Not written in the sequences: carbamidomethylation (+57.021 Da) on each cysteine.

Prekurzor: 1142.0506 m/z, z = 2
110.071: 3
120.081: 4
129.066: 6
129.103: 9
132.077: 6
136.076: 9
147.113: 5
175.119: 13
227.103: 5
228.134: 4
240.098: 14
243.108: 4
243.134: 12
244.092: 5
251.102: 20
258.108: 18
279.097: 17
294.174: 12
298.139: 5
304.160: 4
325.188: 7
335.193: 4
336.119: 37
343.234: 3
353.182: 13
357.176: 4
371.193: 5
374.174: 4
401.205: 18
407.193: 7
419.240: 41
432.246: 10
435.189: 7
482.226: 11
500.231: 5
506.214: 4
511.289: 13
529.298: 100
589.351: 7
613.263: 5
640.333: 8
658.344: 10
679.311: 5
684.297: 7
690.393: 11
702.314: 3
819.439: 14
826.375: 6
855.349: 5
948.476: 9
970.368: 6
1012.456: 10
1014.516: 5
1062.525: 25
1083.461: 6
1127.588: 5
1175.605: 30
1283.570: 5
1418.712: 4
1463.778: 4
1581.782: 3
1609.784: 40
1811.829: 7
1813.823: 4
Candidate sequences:
1) EQLEMAYYQLNEIEPPSTK, probability 0.99
Mods: none; Theoretical neutral mass: 2282.0777 Da; Precursor mass error: +3.9 ppm; Backbone bonds with an ion: 12 of 18; Organism: Spodoptera frugiperda; Precursor neutral mass: 2282.087 Da
Peak labels: y1 at 147.113, y3 at 335.193, y4 at 432.246, y5 at 529.298, y6 at 658.344, y9 at 1014.516, y10 at 1127.588, y12 at 1418.712, y13 at 1581.782, b2 at 258.108, b3 at 371.193, b4 at 500.231, b6 at 702.314, y1-H2O at 129.103, y5-H2O at 511.289, y6-H2O at 640.333, b2-H2O at 240.098, b3-H2O at 353.182, b4-H2O at 482.226, b5-H2O at 613.263, b6-H2O at 684.297, internal LNE at 357.176, internal LEM at 374.174, Imm-Y at 136.076

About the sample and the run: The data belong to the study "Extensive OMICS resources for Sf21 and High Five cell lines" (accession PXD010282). Species in the dataset: Spodoptera frugiperda and Trichoplusia ni. Conditions of this sample: strain: Sf21; material: cells; extract: tryptic peptides, high pH reversed-phase prefractionated; method: MaxQuant Andromeda peak list, HCD FTMS. Digested with trypsin. Multiply charged fragments may be listed at their singly charged m/z, since the data were charge-deconvoluted.